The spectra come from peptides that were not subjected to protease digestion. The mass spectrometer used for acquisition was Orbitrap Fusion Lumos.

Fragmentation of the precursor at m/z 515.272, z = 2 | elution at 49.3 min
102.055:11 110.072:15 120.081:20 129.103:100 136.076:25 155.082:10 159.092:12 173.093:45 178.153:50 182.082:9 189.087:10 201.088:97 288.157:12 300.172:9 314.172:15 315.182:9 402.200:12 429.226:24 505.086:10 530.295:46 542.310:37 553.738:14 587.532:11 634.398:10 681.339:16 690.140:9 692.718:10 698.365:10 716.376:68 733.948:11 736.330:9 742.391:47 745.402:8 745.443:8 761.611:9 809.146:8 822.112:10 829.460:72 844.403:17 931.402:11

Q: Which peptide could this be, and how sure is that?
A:
* AELWKNPTA: 99%

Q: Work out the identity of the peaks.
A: immonium E 102.06; immonium W 159.09; a2 173.09; b2 201.09; y3 288.16; int(LW) 300.17; b3 314.17; int(WK) 315.18; y4 402.20; int(WKN) 429.23; y5 530.30; int(LWKN) 542.31; y6-H2O 698.37; y6 716.38; b6 742.39; y7 829.46